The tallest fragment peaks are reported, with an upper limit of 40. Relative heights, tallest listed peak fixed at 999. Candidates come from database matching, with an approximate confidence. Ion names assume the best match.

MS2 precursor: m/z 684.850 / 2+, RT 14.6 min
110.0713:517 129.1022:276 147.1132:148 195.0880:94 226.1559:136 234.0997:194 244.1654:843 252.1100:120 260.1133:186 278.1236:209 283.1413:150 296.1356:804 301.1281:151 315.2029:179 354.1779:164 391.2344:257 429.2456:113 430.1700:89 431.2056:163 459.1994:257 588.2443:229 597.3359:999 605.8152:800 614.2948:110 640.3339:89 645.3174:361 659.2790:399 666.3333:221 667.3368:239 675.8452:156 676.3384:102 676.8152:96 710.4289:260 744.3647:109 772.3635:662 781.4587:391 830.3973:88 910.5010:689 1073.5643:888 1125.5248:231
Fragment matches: 110.0713 (imm. H), 129.1022 (y1-H2O), 147.1132 (y1), 226.1559 (y2-H2O), 244.1654 (y2), 278.1236 (b3-H2O), 283.1413 (int(PAN)), 296.1356 (b3), 301.1281 (int(HY)), 315.2029 (y3), 354.1779 (int(PANA)), 391.2344 (y8 2+), 429.2456 (y4), 430.1700 (int(HYE)), 431.2056 (a4), 459.1994 (b4), 588.2443 (b5), 597.3359 (y6), 605.8152 (y11 2+), 659.2790 (b6), 675.8452 (prec-H2O 2+), 676.3384 (prec-NH3 2+), 744.3647 (a7), 772.3635 (b7), 781.4587 (y8), 910.5010 (y9), 1073.5643 (y10), 1125.5248 (b11)
Proposed sequence: GTHYEALPANAPK [0.99]
Theoretical neutral mass: 1367.6834 Da; Cleavages seen: 10 of 12; Organism: Cellulophaga lytica

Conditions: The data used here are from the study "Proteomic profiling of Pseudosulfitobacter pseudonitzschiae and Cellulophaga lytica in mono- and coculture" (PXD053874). The study's record names Cellulophaga lytica and Pseudosulfitobacter pseudonitzschiae. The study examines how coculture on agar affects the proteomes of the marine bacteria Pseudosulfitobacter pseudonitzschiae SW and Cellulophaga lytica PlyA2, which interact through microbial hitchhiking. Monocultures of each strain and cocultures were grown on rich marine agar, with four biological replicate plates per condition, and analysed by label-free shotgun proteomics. Conditions of this sample: material: cells from agar colonies; medium: RMAR agar (1.2% agar). The peptides come from proteins digested with trypsin. Fragment spectra were generated by HCD and measured on Orbitrap Exploris 480.